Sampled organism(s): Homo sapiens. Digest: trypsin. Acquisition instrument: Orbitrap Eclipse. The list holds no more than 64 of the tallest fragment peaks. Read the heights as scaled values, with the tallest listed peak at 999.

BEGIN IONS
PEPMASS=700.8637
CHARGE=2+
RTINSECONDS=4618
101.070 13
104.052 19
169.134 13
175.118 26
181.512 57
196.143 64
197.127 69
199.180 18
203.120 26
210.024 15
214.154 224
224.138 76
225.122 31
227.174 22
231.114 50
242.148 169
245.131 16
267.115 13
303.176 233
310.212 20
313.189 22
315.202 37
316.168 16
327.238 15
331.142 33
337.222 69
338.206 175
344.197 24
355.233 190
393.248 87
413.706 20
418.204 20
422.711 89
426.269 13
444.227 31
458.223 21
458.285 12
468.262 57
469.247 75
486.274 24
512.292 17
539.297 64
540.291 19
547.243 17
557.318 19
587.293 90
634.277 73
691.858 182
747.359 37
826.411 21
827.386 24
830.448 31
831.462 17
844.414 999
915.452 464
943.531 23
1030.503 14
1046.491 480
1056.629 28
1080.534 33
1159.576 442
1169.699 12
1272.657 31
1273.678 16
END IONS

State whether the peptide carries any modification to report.
Modifications to report: none.

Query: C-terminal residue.
Arginine, R.

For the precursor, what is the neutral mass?
A neutral mass of 1399.713 Da follows from (m/z − 1.00728) × 2.

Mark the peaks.
175.118 = y1; 303.176 = y2; 418.204 = y3; 547.243 = y4; 634.277 = y5; 747.359 = y6; 844.414 = y7; 422.711 = y7++; 915.452 = y8; 458.223 = y8++; 1046.491 = y9; 1159.576 = y10; 1272.657 = y11; 242.148 = b2; 355.233 = b3; 486.274 = b4; 826.411 = y7-H2O; 827.386 = y7-NH3; 413.706 = y7-H2O++; 224.138 = b2-H2O; 225.122 = b2-NH3; 337.222 = b3-H2O; 338.206 = b3-NH3; 468.262 = b4-H2O; 469.247 = b4-NH3; 539.297 = b5-H2O; 1080.534 = b10-H2O; 101.070 = a1; 214.154 = a2; 327.238 = a3; 691.858 = prec-H2O++; 199.180 = internal LL-CO; 227.174 = internal LL; 245.131 = internal LM; 316.168 = internal LMA; 104.052 = imm M

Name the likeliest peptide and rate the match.
QLLMAPLSEDQR
Estimated probability: 99%
Other possibilities: none close

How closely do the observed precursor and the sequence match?
m/z calculated: 700.8638. Resulting error: -0.1 ppm.